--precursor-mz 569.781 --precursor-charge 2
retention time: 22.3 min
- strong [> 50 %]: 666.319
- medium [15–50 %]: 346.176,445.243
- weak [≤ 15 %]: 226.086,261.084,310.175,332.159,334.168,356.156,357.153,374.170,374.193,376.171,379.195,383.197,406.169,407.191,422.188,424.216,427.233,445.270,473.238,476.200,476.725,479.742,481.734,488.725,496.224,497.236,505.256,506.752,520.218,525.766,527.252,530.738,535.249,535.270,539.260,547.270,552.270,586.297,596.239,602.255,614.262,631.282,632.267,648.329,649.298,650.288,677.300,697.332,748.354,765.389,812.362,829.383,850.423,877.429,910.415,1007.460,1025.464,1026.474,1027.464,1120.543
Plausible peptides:
- LN[Ammonia-loss]YVNQNYK (moderate)
Explained peaks:
261.08: internal-N[Ammonia-loss]Y
310.18: y2
346.18: a3
356.16: b3-H2O
357.15: internal-NQN
374.17: b3
383.20: y6++
406.17: internal-QNY
407.19: y3-NH3
424.22: y3
445.24: a4
473.24: b4
535.25: y4-NH3
649.30: y5-NH3
666.32: y5
697.33: b6-H2O
748.35: y6-NH3
765.39: y6
812.36: b7-NH3
829.38: b7
1025.46: y8
1026.47: y8 isotope

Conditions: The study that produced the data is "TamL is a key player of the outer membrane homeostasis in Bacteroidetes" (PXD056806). Sample from Flavobacterium johnsoniae. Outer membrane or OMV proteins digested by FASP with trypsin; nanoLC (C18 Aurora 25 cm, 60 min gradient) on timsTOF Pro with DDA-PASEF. Sample details: medium: CYE medium. For digestion, trypsin was used. The peptides were measured on timsTOF Pro.